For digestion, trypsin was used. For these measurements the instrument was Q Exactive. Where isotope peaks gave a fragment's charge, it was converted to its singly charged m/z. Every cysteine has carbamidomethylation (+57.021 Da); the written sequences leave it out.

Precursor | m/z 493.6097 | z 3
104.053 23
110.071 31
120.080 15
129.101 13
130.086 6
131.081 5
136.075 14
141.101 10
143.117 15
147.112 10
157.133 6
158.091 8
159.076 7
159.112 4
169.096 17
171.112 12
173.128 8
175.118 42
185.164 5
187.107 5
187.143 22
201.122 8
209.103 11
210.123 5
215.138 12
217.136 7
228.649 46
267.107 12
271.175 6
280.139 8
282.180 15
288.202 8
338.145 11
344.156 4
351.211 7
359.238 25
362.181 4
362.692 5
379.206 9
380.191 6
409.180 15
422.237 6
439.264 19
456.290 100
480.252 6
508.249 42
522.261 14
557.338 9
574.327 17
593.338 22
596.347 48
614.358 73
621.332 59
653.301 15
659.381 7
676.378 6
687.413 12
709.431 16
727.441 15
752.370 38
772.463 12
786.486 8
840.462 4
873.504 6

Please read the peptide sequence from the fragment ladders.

The neutral mass is 1477.807 Da for the 3+ precursor at m/z 493.6097.

In the y series, reading runs from the C-terminus and begins at water plus a proton (19.018):
y1 175.118: +156.100 = R
y2 288.202: +113.084 = L/I
y3 359.238: +71.036 = A
y4 456.290: +97.052 = P
y5 557.338: +101.048 = T
y6 614.358: +57.020 = G
y7 727.441: +113.083 = L/I
Step from the final y ion to the whole peptide (MH+): 751.37 = a gap, left open

With a proton (1.007) as the starting point, the b ladder from the N-terminus reads:
b2 171.112: +170.105 = a gap (could be A + V, or G + L/I, in either order)
b4 379.206: +208.094 = a gap (could be A + H, in either order)
b5 508.249: +129.043 = E
b6 621.332: +113.083 = L/I
b7 752.370: +131.038 = M

The steps fix [170.105][208.094]ELMLGTPALR, where a mass stands for residues that they leave open. Leu and Ile weigh the same, so both are written L.

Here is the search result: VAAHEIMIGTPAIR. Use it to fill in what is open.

The gap of 170.105 is VA, calculated 170.106.
The gap of 208.094 is AH, calculated 208.096.
The whole peptide comes to 1477.808 Da, against 1477.807 measured.

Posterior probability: 99%
Fragment matches:
456.29 → y4
614.36 → y6
621.33 → b6
596.35 → y6-H2O
228.65 → y4^2
508.25 → b5
175.12 → y1
752.37 → b7
110.07 → H immonium
359.24 → y3
104.05 → M immonium
593.34 → a6
439.26 → y4-NH3
169.10 → int PA
709.43 → y7-H2O
727.44 → y7
409.18 → int AAHE
282.18 → int PAI
143.12 → a2
267.11 → int HE
171.11 → b2
338.15 → int AHE
209.10 → int AH
141.10 → int PA-CO
379.21 → b4
557.34 → y5
158.09 → y1-NH3
288.20 → y2
280.14 → int AAH
351.21 → a4
159.08 → int GT
480.25 → a5
271.18 → y2-NH3
380.19 → int HEI
131.08 → int GT-CO
362.18 → int HEI-H2O